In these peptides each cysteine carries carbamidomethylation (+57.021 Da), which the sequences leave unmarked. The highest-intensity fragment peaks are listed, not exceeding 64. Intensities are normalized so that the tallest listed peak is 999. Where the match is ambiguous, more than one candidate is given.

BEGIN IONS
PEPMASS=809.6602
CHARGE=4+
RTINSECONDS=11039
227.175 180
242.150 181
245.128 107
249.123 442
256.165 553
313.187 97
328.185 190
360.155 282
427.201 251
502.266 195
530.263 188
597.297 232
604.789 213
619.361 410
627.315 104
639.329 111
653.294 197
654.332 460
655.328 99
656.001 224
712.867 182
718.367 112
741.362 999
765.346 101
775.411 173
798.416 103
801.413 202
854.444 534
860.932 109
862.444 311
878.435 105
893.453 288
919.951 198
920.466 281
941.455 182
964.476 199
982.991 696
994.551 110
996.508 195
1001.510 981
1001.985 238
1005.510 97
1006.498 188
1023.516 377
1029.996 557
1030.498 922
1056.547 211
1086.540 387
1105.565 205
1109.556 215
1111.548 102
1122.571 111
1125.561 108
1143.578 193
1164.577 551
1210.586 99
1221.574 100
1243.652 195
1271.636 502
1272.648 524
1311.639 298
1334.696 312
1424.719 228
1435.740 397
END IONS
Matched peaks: {"741.362": "y7+", "1001.510": "y9+", "982.991": "y18++", "1164.577": "y10+", "854.444": "y8+", "1272.648": "b11+ isotope", "1271.636": "b11+", "654.332": "y6+", "249.123": "b2+", "619.361": "b5+", "1435.740": "y13+", "1334.696": "y12+", "1311.639": "b24-NH3++", "360.155": "internal PFD", "427.201": "y3+", "1109.556": "b20-NH3++", "1056.547": "b9+", "996.508": "y27+++", "1143.578": "b10+", "530.263": "internal PFDGI", "718.367": "y13++", "639.329": "y11++", "860.932": "y16++", "1125.561": "b10-H2O+", "245.128": "internal PF", "627.315": "b11-H2O++"}
Ranked matches:
  FTTIRPPNESQPFDGITGLYFLSGAVHDR, probability 99%
Monoisotopic mass: 3234.6098 Da | Mass error: +0.6 ppm | Explained intensity: 52% | Species: Homo sapiens | Precursor neutral mass: 3234.612 Da | Order not shown by the fragments: F1-T2, T3-R5, P6-E9, P12-F13, D14-I16, G24-V26, H27-R29

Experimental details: Organism: Homo sapiens. Sample conditions: material: cultured cells; medium: RPMI 1640 with 10% fetal calf serum. Fragmentation by HCD.